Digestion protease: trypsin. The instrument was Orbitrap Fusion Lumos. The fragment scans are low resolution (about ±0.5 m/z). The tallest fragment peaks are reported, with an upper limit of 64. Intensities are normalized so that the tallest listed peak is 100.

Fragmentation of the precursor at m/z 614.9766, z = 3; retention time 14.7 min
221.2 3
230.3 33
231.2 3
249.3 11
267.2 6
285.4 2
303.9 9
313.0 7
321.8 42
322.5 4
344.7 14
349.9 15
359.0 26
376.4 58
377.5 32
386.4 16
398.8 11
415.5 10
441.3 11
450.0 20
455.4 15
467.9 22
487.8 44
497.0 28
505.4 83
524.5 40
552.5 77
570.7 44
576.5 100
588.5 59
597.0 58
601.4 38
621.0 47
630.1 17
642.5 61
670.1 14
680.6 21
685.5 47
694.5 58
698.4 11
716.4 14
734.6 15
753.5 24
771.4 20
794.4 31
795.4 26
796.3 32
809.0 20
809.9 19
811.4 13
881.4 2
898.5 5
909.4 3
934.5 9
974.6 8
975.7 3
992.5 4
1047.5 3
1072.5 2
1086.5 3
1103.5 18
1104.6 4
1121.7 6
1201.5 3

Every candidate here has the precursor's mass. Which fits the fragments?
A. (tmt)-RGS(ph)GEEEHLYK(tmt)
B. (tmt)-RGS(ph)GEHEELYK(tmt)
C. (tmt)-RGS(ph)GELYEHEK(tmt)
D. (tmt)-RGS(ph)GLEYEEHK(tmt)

C. Looking at matched b and y ions, we get 8 for A, 9 for B, 20 for C and 14 for D.

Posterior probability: 0.99
Fragment annotation: y1 +K(tmt) (376.4), y2 +E (505.4), y3 +H (642.5), y3++ (321.8), y4 +E (771.4), y5 +Y (934.5), y6 +L (1047.5), y6++ (524.5), b1 +(tmt)-R (386.4), b5 (796.3), b5++ (398.8), b6 +L (909.4), b6++ (455.4), b7 +Y (1072.5), b8 +E (1201.5), b8++ (601.4), b9++ +H (670.1), b10++ +E (734.6), y4-H2O (753.5), y10-H3PO4++ (680.6), b4-H3PO4++ (285.4), b5-H3PO4 (698.4), b5-H3PO4++ (349.9), b7-H3PO4 (974.6), b7-H3PO4++ (487.8), b8-H3PO4 (1103.5), b8-H3PO4++ (552.5), b9-H3PO4++ (621.0), b10-H3PO4++ (685.5), a2 (415.5), y5++ or y9+++ (467.9), b7-H3PO4 iso1 (975.7), b8-H3PO4 iso1 (1104.6)